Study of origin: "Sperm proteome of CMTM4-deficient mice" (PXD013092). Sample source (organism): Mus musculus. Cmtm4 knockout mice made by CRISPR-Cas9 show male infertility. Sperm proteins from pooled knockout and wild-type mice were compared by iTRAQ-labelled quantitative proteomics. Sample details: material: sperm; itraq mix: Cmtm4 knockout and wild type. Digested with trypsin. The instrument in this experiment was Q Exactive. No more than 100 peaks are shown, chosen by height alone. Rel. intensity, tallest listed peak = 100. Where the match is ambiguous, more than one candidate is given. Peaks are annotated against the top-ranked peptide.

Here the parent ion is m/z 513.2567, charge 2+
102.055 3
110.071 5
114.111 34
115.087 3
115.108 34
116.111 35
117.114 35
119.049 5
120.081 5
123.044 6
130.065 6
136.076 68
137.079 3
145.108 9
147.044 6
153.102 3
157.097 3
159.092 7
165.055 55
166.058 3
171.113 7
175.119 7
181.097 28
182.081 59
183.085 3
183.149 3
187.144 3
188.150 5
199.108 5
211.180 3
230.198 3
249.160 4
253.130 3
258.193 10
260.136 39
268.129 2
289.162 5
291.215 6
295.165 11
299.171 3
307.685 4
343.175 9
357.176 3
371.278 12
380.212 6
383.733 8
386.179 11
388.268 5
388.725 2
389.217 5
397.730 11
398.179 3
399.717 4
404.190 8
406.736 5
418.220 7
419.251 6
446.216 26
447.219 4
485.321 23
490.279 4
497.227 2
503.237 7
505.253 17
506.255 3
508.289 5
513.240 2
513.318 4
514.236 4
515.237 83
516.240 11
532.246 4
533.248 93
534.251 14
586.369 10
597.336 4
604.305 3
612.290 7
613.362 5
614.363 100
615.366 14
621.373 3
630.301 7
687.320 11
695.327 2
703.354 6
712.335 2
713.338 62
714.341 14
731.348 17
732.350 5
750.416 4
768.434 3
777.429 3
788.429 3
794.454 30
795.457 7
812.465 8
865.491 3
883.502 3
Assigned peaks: y1 (182.081); y2 (295.165); b1 (260.136); b2 (446.216); b3 (533.248); b4 (630.301); b5 (731.348); b3-H2O (515.237); b4-H2O (612.290); b5-H2O (713.338); a2 (418.220); a3 (505.253); a5 (703.354); PT-CO internal (171.113); PT-H2O internal (181.097); PT internal (199.108); immonium Y (136.076); immonium W (159.092); cleaved tag (145.108); reporter (114.111); reporter (115.108); reporter (116.111); reporter (117.114); immonium Y isotope (137.079); y1 isotope (183.085); b2 isotope (447.219); a3 isotope (506.255); b3-H2O isotope (516.240); b3 isotope (534.251); b5-H2O isotope (714.341); b5 isotope (732.350)
Ranking:
1. [iTRAQ4plex]-DWSPTLY [0.98]
Modified residues: an iTRAQ 4-plex tag on the N-terminus
Calculated mass: 1024.4987 Da
Share of listed intensity explained: 58%
Cleavages seen: 6 of 6
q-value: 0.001
Measured neutral mass: 1024.499 Da
Peptide ends: one end was not made by the enzyme